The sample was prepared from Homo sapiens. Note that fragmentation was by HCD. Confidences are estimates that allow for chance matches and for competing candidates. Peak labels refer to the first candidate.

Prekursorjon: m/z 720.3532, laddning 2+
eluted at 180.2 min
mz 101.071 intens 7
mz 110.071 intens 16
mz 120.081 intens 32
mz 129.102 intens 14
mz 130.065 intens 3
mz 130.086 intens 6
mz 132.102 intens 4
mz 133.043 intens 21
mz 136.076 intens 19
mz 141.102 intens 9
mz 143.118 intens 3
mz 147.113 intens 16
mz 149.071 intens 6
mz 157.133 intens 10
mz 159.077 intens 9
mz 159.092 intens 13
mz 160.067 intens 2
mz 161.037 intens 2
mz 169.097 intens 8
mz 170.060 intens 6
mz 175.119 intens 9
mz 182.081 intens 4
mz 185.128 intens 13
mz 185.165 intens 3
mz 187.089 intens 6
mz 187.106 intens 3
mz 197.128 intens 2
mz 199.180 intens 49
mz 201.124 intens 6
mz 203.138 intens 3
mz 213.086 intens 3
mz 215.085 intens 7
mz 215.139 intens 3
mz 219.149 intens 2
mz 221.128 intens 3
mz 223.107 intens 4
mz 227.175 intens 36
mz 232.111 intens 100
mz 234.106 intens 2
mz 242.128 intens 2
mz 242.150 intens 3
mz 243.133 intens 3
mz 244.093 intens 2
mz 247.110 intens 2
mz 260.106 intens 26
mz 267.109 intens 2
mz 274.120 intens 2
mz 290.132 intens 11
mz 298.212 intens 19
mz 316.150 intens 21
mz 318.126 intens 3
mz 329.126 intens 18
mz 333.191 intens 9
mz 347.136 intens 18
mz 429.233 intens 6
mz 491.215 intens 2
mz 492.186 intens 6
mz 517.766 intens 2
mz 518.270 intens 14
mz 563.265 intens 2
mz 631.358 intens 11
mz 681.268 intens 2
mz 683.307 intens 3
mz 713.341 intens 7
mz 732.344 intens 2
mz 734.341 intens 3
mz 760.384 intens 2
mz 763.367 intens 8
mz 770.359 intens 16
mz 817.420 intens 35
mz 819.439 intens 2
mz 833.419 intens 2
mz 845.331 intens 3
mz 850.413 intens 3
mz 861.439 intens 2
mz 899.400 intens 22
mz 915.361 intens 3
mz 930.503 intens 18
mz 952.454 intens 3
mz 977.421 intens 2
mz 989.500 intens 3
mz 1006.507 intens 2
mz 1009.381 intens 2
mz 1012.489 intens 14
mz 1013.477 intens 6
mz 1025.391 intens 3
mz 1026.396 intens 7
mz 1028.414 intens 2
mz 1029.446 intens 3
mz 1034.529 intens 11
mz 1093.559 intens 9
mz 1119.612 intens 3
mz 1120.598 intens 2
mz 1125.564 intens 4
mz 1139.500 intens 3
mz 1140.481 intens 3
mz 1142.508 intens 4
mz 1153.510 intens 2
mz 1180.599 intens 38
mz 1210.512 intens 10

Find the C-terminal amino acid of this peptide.
Lysine (K).

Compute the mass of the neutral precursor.
It is 1438.692 Da, since (m/z − 1.00728) × 2 gives that value.

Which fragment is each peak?
mz,ion
147.113,y1
333.191,y2
518.270,y4
631.358,y5
817.420,y7
930.503,y8
1093.559,y9
1180.599,y10
260.106,b2
347.136,b3
129.102,y1-H2O
130.086,y1-NH3
329.126,b3-H2O
492.186,b4-H2O
133.043,a1
232.111,a2
169.097,internal VS-H2O
187.106,internal VS
215.139,internal EL-CO
243.133,internal EL
101.071,Q immonium
136.076,Y immonium
159.092,W immonium

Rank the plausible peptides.
C[+57.0215]VSYLGELGQWK
Estimated probability: 99%
Could also be: n/a

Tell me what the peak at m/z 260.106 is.
The ion observed at m/z 260.106 is b2. It represents the first 2 residues (CV), charge 1+.